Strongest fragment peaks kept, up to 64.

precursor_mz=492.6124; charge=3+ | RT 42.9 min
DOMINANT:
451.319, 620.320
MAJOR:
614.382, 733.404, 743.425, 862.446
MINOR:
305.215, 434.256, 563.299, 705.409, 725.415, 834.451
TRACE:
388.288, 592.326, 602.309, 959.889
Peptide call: (tmtpro)-EEGIEYK(tmtpro) (0.99)
Mods: a TMTpro tag on the N-terminus and a TMTpro tag on K7
Calculated mass: 1474.8165 Da
Precursor mass error: -0.7 ppm
Intensity explained: 98%
Bond coverage: 6 of 6
Protein match: Dihydrolipoyl dehydrogenase, mitochondrial (DLD, P09622)
Residues: 411-417
Annotation: {"451.319": "y1", "614.382": "y2", "743.425": "y3", "434.256": "b1", "563.299": "b2", "620.320": "b3", "733.404": "b4", "862.446": "b5", "725.415": "y3-H2O", "602.309": "b3-H2O", "592.326": "a3", "705.409": "a4", "834.451": "a5", "305.215": "tag ion"}

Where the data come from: Sample species: Homo sapiens. Sample details: run type: fraction series; extract: whole proteome (no phospho-enrichment); tmt channels: vehicle (DMSO) or ALK inhibitor (AL1), monoculture or coculture with fibroblasts, 4 replicates each; fraction: 07. Protease used: trypsin. Instrument for these spectra: Q Exactive.